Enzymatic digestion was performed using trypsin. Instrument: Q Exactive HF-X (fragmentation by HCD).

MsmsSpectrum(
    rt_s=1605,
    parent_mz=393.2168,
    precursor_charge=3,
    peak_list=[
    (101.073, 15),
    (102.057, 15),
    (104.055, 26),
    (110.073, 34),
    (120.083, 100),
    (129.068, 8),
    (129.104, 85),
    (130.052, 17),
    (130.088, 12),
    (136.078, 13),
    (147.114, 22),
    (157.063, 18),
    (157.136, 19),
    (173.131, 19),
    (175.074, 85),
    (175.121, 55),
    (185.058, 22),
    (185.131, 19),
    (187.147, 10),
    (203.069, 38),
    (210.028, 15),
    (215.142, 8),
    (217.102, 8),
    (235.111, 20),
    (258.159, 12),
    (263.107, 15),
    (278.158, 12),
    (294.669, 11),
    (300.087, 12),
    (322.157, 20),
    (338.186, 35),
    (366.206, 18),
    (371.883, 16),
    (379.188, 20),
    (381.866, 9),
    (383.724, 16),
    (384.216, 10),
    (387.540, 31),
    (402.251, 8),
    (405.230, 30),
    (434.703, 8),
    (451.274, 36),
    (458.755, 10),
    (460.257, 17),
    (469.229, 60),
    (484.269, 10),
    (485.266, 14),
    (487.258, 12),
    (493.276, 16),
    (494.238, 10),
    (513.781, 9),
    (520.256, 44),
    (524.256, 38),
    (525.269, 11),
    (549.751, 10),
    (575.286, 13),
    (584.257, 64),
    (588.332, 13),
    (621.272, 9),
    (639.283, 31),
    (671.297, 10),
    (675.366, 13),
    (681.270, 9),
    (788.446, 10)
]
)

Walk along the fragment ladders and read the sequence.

With m/z 393.2168 and charge 3+, the precursor has a neutral mass of 1176.629 Da.

The y ladder begins at 19.018 (water plus a proton) and is read from the C-terminus:
y1 175.121: +156.103 = R
y2 338.186: +163.065 = Y
y3 451.274: +113.088 = L/I
y4 588.332: +137.058 = H
y5 675.366: +87.034 = S
y6 788.446: +113.080 = L/I
Last y ion to MH+: 389.19 = a gap, left open

What the steps support is <389.19>LSHLYR; they leave the rest open. Each L may be isoleucine.

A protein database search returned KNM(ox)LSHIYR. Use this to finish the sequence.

The gap of 389.19 is KNM(ox), calculated 389.173.
Whole peptide: calculated 1176.607 Da, measured 1176.629.

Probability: 0.99
Fragment annotation: imm(M) = 104.055, imm(H) = 110.073, imm(Y) = 136.078, y_1 = 175.121, y_4^2 = 294.669, y_2 = 338.186, p-CH4SO^3 = 371.883, p-NH3^3 = 387.540, y_3 = 451.274, y_8^2 = 525.269, y_4 = 588.332, y_5 = 675.366, y_6 = 788.446